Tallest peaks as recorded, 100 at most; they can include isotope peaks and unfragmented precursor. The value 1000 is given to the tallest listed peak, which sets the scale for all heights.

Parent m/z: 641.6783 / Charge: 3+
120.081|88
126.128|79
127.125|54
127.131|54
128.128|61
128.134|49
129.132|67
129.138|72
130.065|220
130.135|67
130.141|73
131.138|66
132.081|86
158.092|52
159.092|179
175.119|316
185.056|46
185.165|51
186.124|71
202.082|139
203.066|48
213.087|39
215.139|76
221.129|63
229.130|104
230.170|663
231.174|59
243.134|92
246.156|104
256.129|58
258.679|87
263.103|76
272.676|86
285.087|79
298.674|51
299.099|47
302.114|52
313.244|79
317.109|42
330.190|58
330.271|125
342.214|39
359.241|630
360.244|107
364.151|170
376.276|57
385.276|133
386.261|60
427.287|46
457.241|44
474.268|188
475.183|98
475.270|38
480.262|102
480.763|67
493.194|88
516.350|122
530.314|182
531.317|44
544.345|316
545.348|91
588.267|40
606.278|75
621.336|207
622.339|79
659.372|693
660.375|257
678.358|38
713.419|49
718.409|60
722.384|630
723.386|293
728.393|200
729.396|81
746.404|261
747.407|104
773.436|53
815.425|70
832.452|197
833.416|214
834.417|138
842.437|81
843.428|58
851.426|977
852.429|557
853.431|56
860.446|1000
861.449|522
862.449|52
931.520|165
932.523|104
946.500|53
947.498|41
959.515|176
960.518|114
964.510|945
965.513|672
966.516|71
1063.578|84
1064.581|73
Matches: {"K(tmt)WDSNVIETFDIAR": "95%"}
Modifications: a TMT 6/10/11-plex tag on K1
Molecular formula: C84[13C]4H136N21[15N]O26
Calculated mass: 1922.0101 Da
Precursor mass error: +1.6 ppm
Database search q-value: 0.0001
Residues whose order the peaks leave open: K1-W2
Matched peaks: 120.081 (imm F) | 126.128 (tag reporter) | 127.125 (tag reporter) | 127.131 (tag reporter) | 128.128 (tag reporter) | 128.134 (tag reporter) | 129.132 (tag reporter) | 129.138 (tag reporter) | 130.135 (tag reporter) | 130.141 (tag reporter) | 131.138 (tag reporter) | 158.092 (y1-NH3) | 159.092 (imm W) | 175.119 (y1) | 185.056 (int DS-H2O) | 202.082 (int SN) | 203.066 (int DS) | 215.139 (int IE-CO) | 229.130 (y2-NH3) | 230.170 (whole tag) | 231.174 (whole tag iso1) | 243.134 (int IE) | 246.156 (y2) | 263.103 (int FD) | 272.676 (b2^2+) | 299.099 (int DSN-H2O) | 302.114 (int WD) | 317.109 (int DSN) | 330.190 (b3^2+) | 330.271 (a1) | 342.214 (y3-NH3) | 359.241 (y3) | 360.244 (y3 iso1) | 364.151 (int TFD) | 457.241 (y4-NH3) | 474.268 (y4) | 475.270 (y4 iso1) | 480.262 (b6^2+) | 480.763 (b6^2+ iso1) | 493.194 (int ETFD) | 516.350 (a2) | 544.345 (b2) | 545.348 (b2 iso1) | 621.336 (y5) | 622.339 (y5 iso1) | 659.372 (b3) | 660.375 (b3 iso1) | 718.409 (a4) | 722.384 (y6) | 723.386 (y6 iso1) | 728.393 (b4-H2O) | 729.396 (b4-H2O iso1) | 746.404 (b4) | 747.407 (b4 iso1) | 832.452 (a5) | 833.416 (y7-H2O) | 834.417 (y7-H2O iso1) | 842.437 (b5-H2O) | 843.428 (b5-NH3) | 851.426 (y7) | 852.429 (y7 iso1) | 853.431 (y7 iso2) | 860.446 (b5) | 861.449 (b5 iso1) | 862.449 (b5 iso2) | 931.520 (a6) | 932.523 (a6 iso1) | 946.500 (y8-H2O) | 947.498 (y8-H2O iso1) | 959.515 (b6) | 960.518 (b6 iso1) | 964.510 (y8) | 965.513 (y8 iso1) | 966.516 (y8 iso2) | 1063.578 (y9) | 1064.581 (y9 iso1)

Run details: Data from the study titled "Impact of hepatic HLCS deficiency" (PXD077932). The biological source of the sample is Mus musculus. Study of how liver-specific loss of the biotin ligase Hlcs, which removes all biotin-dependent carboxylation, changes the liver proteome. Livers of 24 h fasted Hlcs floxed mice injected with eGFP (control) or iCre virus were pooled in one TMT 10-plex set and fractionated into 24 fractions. Sample conditions: run type: fraction series; material: liver; genotype: Hlcs floxed; time: 24 h fasted; tmt mix: eGFP-injected control and iCre-injected Hlcs liver knockout; fraction: 1. Digest: trypsin. Spectra from Orbitrap Fusion Lumos, fragmentation method HCD.